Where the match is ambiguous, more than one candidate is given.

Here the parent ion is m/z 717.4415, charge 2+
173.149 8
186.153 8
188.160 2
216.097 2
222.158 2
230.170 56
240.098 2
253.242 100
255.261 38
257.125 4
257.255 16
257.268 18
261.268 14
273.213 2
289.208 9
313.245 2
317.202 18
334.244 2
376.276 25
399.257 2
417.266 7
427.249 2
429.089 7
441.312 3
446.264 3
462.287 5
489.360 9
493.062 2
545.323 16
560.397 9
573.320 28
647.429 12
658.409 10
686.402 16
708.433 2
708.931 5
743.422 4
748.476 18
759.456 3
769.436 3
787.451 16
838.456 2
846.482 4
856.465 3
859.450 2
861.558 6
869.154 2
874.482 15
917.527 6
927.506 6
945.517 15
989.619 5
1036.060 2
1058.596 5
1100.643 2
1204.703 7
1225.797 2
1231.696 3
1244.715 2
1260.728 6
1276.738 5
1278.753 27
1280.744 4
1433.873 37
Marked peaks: y1 +K[TMT6plex] (376.28); y2 +I (489.36); y3 +A (560.40); y4 +S (647.43); y5 +T (748.48); y6 +L (861.56); y7 +Q (989.62); b1 +[TMT6plex]-S (317.20); b3 +QQ (573.32); b4 +L (686.40); b5 +T (787.45); b6 +S (874.48); b7 +A (945.52); b8 +I (1058.60); y8-17 (1100.64); b2-18 (427.25); b5-18 (769.44); b6-18 (856.47); b7-18 (927.51); a1 (289.21); a2 (417.27); a3 (545.32); a4 (658.41); a5 (759.46); a7 (917.53); p-18^2 (708.43); p-17^2 (708.93); p (1433.87); intact tag (230.17)
Proposed sequence: [TMT6plex]-SQQLTSAIK[TMT6plex]
Estimated probability: 99%
Calculated monoisotopic mass: 1432.8655 Da
Precursor mass error: +2.0 ppm
Explained intensity: 54%
Bonds covered: 8 of 8
From protein: Alpha-2-macroglobulin-P-like (A0A3Q2EBV8)
Species: Cyprinodon variegatus
Observed mass: 1432.868 Da
Residues the ladder does not order: none

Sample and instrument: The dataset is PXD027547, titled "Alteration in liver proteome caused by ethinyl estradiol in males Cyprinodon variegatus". Species sampled: Cyprinodon variegatus. Conditions of this sample: run type: fraction series; material: liver; sex: male; TMT mix: 5 ethinyl estradiol 100 ng/L pools and 5 solvent control (DMSO) pools; time: 7 days exposure. The digest was prepared with trypsin. Mass spectrometer used: LTQ Orbitrap Elite.